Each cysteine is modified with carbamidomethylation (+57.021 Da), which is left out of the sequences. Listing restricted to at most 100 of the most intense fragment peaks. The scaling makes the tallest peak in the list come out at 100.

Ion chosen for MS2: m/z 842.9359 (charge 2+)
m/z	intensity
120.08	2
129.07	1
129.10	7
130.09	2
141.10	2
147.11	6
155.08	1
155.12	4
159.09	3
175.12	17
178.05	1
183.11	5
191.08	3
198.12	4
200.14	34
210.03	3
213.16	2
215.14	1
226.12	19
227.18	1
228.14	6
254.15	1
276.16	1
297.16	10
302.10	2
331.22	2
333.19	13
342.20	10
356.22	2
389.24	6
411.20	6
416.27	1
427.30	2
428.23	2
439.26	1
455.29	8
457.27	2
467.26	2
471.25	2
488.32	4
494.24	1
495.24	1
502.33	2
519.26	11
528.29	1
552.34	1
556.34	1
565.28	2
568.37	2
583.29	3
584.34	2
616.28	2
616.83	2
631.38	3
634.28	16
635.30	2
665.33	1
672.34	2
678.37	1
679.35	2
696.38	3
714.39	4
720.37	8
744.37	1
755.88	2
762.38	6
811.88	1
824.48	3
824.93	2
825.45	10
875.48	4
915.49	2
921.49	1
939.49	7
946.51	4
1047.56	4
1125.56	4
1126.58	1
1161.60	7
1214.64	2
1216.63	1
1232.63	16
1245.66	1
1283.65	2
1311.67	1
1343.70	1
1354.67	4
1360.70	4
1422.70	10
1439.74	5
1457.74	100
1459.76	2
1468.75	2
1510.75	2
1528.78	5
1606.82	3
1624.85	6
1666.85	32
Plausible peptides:
  NIPQANTALKN[Deamidated]GEWK | almost certain
Mods: deamidation on N11
Formula: C74H117N21O24
Calculated monoisotopic mass: 1683.8580 Da
Error: -0.5 ppm
Peak identities: y13 at 1457.74 | a2 at 200.14 | int(PQ) at 226.12 | y11 at 1232.63 | y5 at 634.28 | y2 at 333.19 | y4 at 519.26 | int(PQA) at 297.16 | y13-H2O++ at 720.37 | y1-H2O at 129.10 | y10 at 1161.60 | y6 at 762.38 | b2 at 228.14 | int(PQAN) at 411.20 | y1 at 147.11 | y13-H2O at 1439.74 | int(PQ-CO) at 198.12 | y8 at 946.51 | y7 at 875.48 | y12 at 1360.70 | y9 at 1047.56 | Imm-W at 159.09 | y11-H2O at 1214.64 | y1-NH3 at 130.09 | int(N[Deamidated]GE) at 302.10 | y11++ at 616.83 | y5-H2O at 616.28 | y12-NH3++ at 672.34 | y6-H2O at 744.37

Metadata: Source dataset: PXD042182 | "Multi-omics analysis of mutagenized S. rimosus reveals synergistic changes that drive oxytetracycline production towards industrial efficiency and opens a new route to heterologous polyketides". The biological source of the sample is Streptomyces rimosus subsp. rimosus. Recorded for this sample: material: cells. The digest was prepared with trypsin. Instrument = Q Exactive HF. Charge deconvolution was applied to those fragments whose charge was readable.